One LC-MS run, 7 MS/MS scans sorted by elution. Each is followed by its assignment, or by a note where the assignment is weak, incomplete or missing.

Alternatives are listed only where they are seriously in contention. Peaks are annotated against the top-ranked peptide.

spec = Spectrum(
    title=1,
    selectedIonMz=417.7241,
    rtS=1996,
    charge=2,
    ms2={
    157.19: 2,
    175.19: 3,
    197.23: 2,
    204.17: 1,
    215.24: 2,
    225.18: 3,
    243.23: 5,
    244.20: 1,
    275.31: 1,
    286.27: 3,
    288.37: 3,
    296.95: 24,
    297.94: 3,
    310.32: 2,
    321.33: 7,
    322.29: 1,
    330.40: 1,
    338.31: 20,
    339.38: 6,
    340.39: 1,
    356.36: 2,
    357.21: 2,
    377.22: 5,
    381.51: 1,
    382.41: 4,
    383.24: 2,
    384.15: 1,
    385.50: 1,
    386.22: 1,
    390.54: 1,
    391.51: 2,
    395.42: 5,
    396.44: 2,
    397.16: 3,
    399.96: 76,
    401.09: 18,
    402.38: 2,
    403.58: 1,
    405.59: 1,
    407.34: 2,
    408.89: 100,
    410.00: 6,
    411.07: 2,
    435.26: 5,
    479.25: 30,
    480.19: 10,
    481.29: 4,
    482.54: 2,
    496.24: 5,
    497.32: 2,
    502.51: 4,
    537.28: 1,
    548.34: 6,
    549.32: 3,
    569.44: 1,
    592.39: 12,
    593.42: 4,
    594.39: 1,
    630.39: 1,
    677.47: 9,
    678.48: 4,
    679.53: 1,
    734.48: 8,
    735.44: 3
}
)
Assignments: none made
Likeliest peptide: unassigned
Observed mass: 833.434 Da

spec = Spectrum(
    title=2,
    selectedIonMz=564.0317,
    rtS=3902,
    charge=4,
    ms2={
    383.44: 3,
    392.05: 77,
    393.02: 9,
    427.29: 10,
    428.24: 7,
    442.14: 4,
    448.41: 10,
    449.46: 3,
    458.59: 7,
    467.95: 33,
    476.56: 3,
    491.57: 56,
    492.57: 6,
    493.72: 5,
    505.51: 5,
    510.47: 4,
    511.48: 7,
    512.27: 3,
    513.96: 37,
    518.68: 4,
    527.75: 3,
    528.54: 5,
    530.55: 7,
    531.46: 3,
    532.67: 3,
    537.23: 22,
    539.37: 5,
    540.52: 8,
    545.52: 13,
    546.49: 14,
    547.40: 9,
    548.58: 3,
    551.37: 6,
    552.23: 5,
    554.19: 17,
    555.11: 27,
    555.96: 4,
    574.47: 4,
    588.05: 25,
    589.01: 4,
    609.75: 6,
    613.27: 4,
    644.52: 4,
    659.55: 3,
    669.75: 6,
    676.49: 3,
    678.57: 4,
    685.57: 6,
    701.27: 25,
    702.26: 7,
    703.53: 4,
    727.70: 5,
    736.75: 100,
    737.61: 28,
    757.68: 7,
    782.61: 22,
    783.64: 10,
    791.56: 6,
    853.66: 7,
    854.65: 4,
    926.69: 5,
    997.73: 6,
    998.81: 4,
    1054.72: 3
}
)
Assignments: y6 at 685.57 | y7 +P at 782.61 | y7++ at 392.05 | y8 +A at 853.66 | y8++ at 427.29 | b6 at 701.27 | b12+++ at 467.95 | b13++ +A at 736.75 | b13+++ at 491.57 | b6 13C at 702.26 | y7 13C at 783.64 | y8 13C at 854.65
Likeliest peptide: TC[Carbamidomethyl]RPEGHPPQPE[Methyl]APQEPALK (long shot); else TC[Carbamidomethyl]RPE[Methyl]GHPPQPEAPQEPALK (long shot); else TC[Carbamidomethyl]R[Methyl]PEGHPPQPEAPQEPALK (long shot)
These differ only in where the modification sits.
Observed mass: 2252.098 Da

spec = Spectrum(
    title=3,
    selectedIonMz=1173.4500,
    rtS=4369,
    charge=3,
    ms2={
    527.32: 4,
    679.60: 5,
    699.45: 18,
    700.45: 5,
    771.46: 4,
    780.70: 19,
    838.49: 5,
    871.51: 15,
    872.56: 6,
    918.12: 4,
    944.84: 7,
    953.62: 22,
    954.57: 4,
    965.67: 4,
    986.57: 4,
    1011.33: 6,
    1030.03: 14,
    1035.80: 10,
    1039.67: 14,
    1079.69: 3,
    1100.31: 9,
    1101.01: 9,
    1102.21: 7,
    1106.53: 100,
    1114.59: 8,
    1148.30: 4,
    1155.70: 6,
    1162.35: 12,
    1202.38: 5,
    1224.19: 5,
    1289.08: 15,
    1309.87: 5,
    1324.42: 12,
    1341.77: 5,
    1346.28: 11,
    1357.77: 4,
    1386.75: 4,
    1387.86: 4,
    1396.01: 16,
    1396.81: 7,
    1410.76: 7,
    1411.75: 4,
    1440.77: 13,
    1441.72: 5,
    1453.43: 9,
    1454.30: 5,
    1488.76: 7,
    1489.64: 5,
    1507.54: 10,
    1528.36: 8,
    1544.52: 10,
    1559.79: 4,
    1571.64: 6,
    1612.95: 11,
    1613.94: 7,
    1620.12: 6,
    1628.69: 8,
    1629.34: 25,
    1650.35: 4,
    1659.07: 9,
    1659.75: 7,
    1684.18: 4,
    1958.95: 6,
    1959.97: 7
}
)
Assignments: y6 at 699.45 | y8 +GD at 871.51 | y9 +D at 986.57 | y10 +Q at 1114.59 | y15++ at 838.49 | y18++ +DAC[Carbamidomethyl] at 1011.33 | y23++ at 1289.08 | y25++ +VD at 1396.01 | y26++ +D at 1453.43 | y28+++ +QA at 1035.80 | y30++ +PD at 1659.07 | y30+++ at 1106.53 | b10 at 1079.69 | b12 +DF at 1341.77 | b13 +V at 1440.77 | b15 +GD at 1612.95 | b18 +AC[Carbamidomethyl]D at 1958.95 | b24++ at 1324.42 | b26++ +GD at 1410.76 | b28++ +GH at 1507.54 | b29++ +Q at 1571.64 | b30++ +D at 1629.34 | y30-H2O++ at 1650.35 | y8 13C at 872.56 | b13 13C at 1441.72 | b15 13C at 1613.94 | b18 13C at 1959.97
Likeliest peptide: SNPDQADVDHDFVGDAC[Carbamidomethyl]DSDQ[Deamidated]DQDGDGHQDSR (toss-up); else SNPDQADVDHDFVGDAC[Carbamidomethyl]DSDQDQ[Deamidated]DGDGHQDSR (long shot)
These differ only in where the modification sits.
Organism: Homo sapiens; Observed mass: 3517.328 Da

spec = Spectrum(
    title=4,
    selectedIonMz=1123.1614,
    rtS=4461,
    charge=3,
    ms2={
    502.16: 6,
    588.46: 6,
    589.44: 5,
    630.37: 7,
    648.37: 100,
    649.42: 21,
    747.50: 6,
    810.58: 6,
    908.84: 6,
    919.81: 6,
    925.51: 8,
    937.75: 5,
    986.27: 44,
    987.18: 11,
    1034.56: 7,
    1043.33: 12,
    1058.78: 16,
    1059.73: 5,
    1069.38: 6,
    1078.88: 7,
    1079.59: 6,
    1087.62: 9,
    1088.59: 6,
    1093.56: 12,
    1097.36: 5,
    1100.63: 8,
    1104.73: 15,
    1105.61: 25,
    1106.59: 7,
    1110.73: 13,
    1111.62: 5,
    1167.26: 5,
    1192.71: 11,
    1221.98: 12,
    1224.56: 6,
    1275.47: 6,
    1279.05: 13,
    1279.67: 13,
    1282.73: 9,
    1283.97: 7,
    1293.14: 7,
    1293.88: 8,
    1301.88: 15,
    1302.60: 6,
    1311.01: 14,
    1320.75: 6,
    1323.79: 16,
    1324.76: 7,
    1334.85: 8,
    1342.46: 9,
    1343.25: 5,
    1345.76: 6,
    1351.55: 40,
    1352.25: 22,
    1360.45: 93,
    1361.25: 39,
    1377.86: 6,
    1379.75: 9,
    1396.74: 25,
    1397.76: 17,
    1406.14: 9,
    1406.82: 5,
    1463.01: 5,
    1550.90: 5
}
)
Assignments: y6 at 648.37 | y7 +V at 747.50 | y12 at 1192.71 | y13 +Q at 1320.75 | y19++ at 937.75 | y20++ +P at 986.27 | y25++ at 1221.98 | y26++ +D at 1279.67 | y28++ +PV at 1377.86 | y29++ +G at 1406.14 | b8 at 810.58 | b9 +D at 925.51 | b11 +GQ at 1110.73 | b13 +GD at 1282.73 | b27++ at 1311.01 | b28++ +V at 1360.45 | y6-H2O at 630.37 | b11-NH3 at 1093.56 | b14-H2O at 1379.75 | b22-H2O++ at 1079.59 | b28-H2O++ at 1351.55 | y6 13C at 649.42 | b11 13C at 1111.62
Likeliest peptide: NAEQNGPVDGQGDN[Deamidated]PGPQAAEQGTDTAVPSDSDK (toss-up); else NAEQNGPVDGQGDNPGPQAAEQGTDTAVPSDSDK with an M+1 precursor (long shot); else NAEQNGPVDGQGDNPGPQ[Deamidated]AAEQGTDTAVPSDSDK (long shot); else NAEQNGPVDGQ[Deamidated]GDNPGPQAAEQGTDTAVPSDSDK (long shot)
Observed mass: 3366.462 Da

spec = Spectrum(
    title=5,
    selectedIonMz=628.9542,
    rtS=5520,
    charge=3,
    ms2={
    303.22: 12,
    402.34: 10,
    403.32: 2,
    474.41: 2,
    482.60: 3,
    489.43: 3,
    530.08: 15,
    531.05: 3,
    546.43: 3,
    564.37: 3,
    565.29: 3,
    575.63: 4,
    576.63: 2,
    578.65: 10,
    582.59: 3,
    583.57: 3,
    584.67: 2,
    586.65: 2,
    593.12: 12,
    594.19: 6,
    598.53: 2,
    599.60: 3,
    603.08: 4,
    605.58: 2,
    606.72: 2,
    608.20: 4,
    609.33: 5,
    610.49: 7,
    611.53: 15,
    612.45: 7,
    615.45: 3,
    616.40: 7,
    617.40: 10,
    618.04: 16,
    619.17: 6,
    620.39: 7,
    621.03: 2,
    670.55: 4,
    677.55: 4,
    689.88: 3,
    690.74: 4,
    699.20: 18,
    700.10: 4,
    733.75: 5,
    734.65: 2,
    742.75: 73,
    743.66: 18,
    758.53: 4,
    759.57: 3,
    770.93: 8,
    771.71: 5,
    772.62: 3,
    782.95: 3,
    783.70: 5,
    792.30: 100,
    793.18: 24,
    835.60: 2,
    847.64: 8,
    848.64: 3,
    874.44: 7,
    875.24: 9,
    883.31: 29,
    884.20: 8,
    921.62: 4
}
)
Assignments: y4 at 611.53 | y5 +F at 758.53 | y6 +Y at 921.62 | y7++ +H at 530.08 | y8++ +P at 578.65 | y11++ +GSP at 699.20 | y12++ +S at 742.75 | y13++ +V at 792.30 | b2 +C[Propionamide]Q at 303.22 | b3 +V at 402.34 | b4 +S at 489.43 | b5 +G at 546.43 | y9-H2O++ at 618.04 | b3 13C at 403.32 | y4 13C at 612.45
Likeliest peptide: C[Propionamide]QVSGSPPHYFYWSR (likely)
Observed mass: 1883.841 Da

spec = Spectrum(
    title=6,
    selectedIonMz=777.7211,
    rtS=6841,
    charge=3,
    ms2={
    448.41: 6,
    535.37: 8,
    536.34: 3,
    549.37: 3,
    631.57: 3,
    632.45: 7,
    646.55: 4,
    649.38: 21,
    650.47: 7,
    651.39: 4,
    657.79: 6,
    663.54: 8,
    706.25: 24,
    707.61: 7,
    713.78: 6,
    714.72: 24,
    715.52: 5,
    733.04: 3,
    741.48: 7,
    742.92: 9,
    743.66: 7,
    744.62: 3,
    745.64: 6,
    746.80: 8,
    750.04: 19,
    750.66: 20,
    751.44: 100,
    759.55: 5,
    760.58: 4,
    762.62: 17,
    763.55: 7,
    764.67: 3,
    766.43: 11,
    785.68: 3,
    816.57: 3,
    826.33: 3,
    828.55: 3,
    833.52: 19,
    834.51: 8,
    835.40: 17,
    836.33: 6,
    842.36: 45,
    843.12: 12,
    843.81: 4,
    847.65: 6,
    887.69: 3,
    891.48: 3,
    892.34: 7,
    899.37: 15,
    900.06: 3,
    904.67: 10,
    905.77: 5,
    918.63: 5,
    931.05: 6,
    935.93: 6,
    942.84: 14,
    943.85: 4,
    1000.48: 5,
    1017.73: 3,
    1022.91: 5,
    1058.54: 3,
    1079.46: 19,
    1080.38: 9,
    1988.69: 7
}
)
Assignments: y3 +C[Carbamidomethyl]LR at 448.41 | y4 +S at 535.37 | y5 +N at 649.38 | y6 +L at 762.62 | y7 +A at 833.52 | y8 +A at 904.67 | y9 +I at 1017.73 | y13++ at 746.80 | b12++ at 657.79 | b13++ +I at 714.72 | b14++ +A at 750.04 | b15++ +A at 785.68 | b16++ +L at 842.36 | b17++ +N at 899.37 | b18++ +S at 942.84 | b20++ +C[Carbamidomethyl]L at 1079.46 | y5-NH3 at 632.45 | y7-NH3 at 816.57 | y4 13C at 536.34 | y5 13C at 650.47 | y6 13C at 763.55 | y7 13C at 834.51 | y8 13C at 905.77
Likeliest peptide: DKAPGQLEC[Propionamide]ETAIAALNSC[Carbamidomethyl]LR (toss-up)
Observed mass: 2330.141 Da

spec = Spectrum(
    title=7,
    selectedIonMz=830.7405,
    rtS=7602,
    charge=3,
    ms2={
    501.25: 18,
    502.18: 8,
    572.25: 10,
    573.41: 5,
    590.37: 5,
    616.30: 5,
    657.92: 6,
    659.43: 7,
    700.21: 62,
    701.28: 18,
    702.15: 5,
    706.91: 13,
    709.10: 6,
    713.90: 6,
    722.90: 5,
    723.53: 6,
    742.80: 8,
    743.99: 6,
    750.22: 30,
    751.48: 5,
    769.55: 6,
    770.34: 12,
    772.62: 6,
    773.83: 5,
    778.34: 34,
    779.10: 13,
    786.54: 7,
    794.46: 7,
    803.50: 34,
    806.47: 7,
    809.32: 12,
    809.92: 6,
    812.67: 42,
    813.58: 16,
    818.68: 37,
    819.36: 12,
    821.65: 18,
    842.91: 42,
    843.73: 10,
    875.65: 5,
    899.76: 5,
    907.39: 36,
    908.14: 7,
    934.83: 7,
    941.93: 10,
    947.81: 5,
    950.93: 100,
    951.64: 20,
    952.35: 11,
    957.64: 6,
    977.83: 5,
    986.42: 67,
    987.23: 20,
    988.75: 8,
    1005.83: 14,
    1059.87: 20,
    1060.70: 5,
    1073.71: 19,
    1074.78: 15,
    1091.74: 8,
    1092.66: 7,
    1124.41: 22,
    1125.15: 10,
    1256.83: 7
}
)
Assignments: y7 at 821.65 | y13++ at 700.21 | y14++ +R at 778.34 | y15++ +E at 842.91 | y16++ +E at 907.39 | y17++ +S at 950.93 | y18++ +A at 986.42 | y19++ +M[Oxidation] at 1059.87 | y20++ +E at 1124.41 | y20+++ at 750.22 | b5 at 590.37 | b7 +SE at 806.47 | y17-H2O++ at 941.93 | b4-H2O at 501.25 | b5-H2O at 572.25 | b4-H2O 13C at 502.18
Likeliest peptide: EIEM[Oxidation]ASEERPPAQ[Deamidated]ALEIMMGLK (very likely)
Organism: Homo sapiens; Observed mass: 2489.200 Da

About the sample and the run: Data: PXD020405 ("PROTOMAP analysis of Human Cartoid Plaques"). organism=Homo sapiens. 100 µg protein extract separated on 10% SDS-PAGE; each lane cut into 22 bands, in-gel trypsin digestion; label-free LC-MS/MS on LTQ or LTQ Orbitrap Velos. Sample details: material: carotid atherosclerotic plaque tissue; clinical group: carotid atherosclerosis; method: SDS-PAGE in-gel tryptic digest, label-free LC-MS/MS; fraction: gel band 4. Digestion protease: trypsin. Fragmentation mode: CID. The fragment scans are low resolution (about ±0.5 m/z).